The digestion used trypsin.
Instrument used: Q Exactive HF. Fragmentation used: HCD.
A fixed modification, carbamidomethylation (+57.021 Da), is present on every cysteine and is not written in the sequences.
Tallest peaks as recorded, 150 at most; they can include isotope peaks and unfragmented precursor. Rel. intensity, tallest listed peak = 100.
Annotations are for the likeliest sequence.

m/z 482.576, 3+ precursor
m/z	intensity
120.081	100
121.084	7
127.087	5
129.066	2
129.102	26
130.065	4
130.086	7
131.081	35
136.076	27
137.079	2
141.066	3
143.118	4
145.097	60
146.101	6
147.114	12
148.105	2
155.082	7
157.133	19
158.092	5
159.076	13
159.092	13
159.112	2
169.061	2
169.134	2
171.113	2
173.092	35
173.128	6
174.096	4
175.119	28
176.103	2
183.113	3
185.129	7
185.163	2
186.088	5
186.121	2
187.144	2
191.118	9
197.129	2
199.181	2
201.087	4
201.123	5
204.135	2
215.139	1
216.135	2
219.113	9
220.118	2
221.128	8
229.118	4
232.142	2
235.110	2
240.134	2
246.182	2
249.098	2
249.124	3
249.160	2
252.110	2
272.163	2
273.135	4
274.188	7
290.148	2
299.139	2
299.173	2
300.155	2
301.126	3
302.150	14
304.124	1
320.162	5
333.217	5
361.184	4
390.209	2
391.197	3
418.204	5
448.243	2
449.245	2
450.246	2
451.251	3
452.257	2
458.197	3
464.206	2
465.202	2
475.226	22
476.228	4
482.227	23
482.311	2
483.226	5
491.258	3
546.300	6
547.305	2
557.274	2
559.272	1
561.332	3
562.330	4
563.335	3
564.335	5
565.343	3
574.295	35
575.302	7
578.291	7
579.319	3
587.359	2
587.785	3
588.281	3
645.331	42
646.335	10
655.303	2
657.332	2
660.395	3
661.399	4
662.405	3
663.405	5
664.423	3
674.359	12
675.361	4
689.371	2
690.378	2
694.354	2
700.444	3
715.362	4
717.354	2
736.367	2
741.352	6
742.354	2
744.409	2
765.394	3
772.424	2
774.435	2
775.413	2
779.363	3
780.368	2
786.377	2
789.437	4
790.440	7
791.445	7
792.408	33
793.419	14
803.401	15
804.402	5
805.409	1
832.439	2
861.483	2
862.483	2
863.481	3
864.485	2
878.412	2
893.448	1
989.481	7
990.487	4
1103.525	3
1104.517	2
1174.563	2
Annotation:
175.12 → y1 +R
418.20 → y3 +NE
546.30 → y4 +K
674.36 → y5 +Q
803.40 → y6 +E
989.48 → y7 +W
1103.53 → y8 +N
1174.56 → y9 +A
587.79 → y9++
159.08 → b2 +SA
272.16 → b3 +I
158.09 → y1-NH3
657.33 → y5-NH3
786.38 → y6-NH3
141.07 → b2-H2O
131.08 → a2
159.09 → W immonium
547.31 → y4 iso1
588.28 → y9++ iso1
675.36 → y5 iso1
804.40 → y6 iso1
805.41 → y6 iso2
990.49 → y7 iso1
ID: SAIANWEQKNER
Est. probability: 0.99
Not ruled out: nothing close
Elemental formula: C61H96N20O21; Share of listed intensity explained: 18%; Bond coverage: 9 of 11; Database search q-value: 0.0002; Order taken from the database: S1-A2, N10-E11